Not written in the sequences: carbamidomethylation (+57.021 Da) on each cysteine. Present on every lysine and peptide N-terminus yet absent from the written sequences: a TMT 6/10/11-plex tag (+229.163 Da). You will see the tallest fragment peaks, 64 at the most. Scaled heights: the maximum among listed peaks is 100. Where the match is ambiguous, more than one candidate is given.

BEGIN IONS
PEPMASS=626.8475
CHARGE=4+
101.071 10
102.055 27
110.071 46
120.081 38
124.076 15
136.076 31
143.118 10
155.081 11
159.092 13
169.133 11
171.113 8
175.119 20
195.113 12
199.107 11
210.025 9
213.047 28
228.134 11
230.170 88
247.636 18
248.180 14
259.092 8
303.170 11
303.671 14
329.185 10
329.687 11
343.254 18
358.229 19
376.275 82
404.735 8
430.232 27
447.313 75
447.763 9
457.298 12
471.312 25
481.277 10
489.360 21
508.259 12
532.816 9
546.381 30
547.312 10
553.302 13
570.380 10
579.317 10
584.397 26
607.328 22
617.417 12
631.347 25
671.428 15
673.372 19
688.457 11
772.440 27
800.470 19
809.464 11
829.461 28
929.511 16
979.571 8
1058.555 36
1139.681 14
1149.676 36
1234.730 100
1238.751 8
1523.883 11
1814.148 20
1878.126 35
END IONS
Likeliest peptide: GAILSEEELAAM[Oxidation]SPTAAAVAK
Confidence in the match: 99%
Modifications: oxidation on M12
Molecular formula: C103[13C]8H188N24[15N]2O36S
Theoretical neutral mass: 2503.3609 Da
Explained intensity: 35%
Cleavages seen: 12 of 20
Protein's organism: Homo sapiens
Residues whose order the peaks leave open: G1-A2, L9-A16
Peaks accounted for:
230.17	whole tag
376.28	y1
447.31	y2
1058.56	b8
546.38	y3
102.06	imm E
584.40	b4
471.31	b3
358.23	b2
800.47	b6
929.51	b7
671.43	b5
617.42	y4
688.46	y5

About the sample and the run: Material from Homo sapiens was analysed. Sample conditions: material: esophageal biopsy; multiplexed: Barrett's esophagus, paired adjacent normal and non-Barrett's control biopsies. Digest: trypsin. These spectra were measured on Q Exactive HF-X. Note that fragments of known charge are reported as if singly charged.